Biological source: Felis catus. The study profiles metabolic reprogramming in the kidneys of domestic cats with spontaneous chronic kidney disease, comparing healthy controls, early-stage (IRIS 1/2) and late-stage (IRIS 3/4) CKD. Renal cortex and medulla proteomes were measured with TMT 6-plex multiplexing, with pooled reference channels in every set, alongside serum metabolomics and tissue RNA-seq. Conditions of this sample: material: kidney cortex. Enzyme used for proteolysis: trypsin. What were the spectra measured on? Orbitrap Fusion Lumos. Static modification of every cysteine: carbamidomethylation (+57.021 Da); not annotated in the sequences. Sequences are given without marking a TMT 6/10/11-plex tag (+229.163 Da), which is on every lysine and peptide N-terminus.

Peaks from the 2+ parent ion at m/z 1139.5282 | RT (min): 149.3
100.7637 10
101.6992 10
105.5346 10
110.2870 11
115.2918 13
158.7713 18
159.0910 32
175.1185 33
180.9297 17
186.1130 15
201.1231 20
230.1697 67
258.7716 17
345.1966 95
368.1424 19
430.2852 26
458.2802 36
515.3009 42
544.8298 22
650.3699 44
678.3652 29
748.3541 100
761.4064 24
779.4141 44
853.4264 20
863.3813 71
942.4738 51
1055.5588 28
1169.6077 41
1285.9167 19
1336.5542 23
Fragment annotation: 175.1185 y1, 748.3541 y6, 863.3813 y7, 345.1966 b1, 458.2802 b2, 515.3009 b3, 678.3652 b4, 779.4141 b5, 942.4738 b6, 1055.5588 b7, 1169.6077 b8, 761.4064 b5-H2O, 430.2852 a2, 650.3699 a4, 159.0910 imm W, 230.1697 cleaved tag
Candidates:
- DLGYTYLNMDDCWIGGR: very strong
Error: +0.9 ppm; Cleavages seen: 11 of 16; From protein: Alpha-galactosidase (NAGA, A0ABI7ZHI5); Organism: Felis catus; Neutral mass: 2277.042 Da; Order taken from the database: M9-D10, C12-G16